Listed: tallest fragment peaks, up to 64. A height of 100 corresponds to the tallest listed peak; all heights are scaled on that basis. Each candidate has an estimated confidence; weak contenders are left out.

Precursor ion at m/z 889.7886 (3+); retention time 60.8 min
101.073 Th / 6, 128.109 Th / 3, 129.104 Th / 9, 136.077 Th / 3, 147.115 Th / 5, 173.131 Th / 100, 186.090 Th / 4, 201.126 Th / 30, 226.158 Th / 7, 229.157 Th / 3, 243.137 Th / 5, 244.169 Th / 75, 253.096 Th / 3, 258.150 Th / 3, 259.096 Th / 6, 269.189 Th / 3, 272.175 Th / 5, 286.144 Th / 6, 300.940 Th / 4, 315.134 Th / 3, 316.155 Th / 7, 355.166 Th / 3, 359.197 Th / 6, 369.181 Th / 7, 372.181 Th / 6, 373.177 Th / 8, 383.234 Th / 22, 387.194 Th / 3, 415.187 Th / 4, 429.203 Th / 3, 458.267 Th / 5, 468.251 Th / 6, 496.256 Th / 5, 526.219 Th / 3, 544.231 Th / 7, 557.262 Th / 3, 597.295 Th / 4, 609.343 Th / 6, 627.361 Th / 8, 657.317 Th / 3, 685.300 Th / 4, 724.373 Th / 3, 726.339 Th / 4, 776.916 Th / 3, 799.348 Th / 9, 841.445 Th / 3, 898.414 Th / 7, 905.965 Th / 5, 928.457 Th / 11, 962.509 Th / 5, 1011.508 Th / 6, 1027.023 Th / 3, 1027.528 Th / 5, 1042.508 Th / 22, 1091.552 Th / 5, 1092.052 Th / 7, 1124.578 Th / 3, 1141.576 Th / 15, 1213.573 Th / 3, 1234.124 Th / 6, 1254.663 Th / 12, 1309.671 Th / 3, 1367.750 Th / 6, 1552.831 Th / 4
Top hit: TVN(deam)GLEEIEEGQLLVNGFDLHDPK (very strong)
PTMs: deamidation on N3; Calculated monoisotopic mass: 2666.3075 Da; Precursor mass error: +13.6 ppm; Intensity explained: 78%; Backbone bonds with an ion: 20 of 23; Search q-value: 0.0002; Observed mass: 2666.344 Da; Stretches of unproven order: T1-V2, G11-Q12, G17-F18
Fragment assignments: 147.115 (y1+ +K), 244.169 (y2+ +P), 359.197 (y3+ +D), 496.256 (y4+ +H), 609.343 (y5+ +L), 724.373 (y6+ +D), 928.457 (y8+ +GF), 1042.508 (y9+ +N), 1141.576 (y10+ +V), 1254.663 (y11+ +L), 1367.750 (y12+ +L), 1552.831 (y14+ +GQ), 776.916 (y14++), 841.445 (y15++ +E), 905.965 (y16++ +E), 962.509 (y17++ +I), 1027.023 (y18++ +E), 1091.552 (y19++ +E), 1234.124 (y22++ +N(deam)GL), 201.126 (b2+ +TV), 316.155 (b3+ +N(deam)), 373.177 (b4+ +G), 129.104 (y1-H2O+), 226.158 (y2-H2O+), 355.166 (b4-H2O+), 468.251 (b5-H2O+), 597.295 (b6-H2O+), 726.339 (b7-H2O+), 173.131 (a2+), 186.090 (internal-GQ), 243.137 (internal-LE), 253.096 (internal-HD), 259.096 (internal-EE), 286.144 (internal-N(deam)GL), 315.134 (internal-EGQ), 372.181 (internal-LEE), 415.187 (internal-N(deam)GLE), 429.203 (internal-GLEE), 101.073 (immonium Q), 1027.528 (y18++ isotope), 1092.052 (y19++ isotope)

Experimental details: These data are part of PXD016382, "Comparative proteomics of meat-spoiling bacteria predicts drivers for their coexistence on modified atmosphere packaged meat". Digestion was done with trypsin. The peptide ions were fragmented by HCD; the mass spectrometer was Q Exactive HF-X.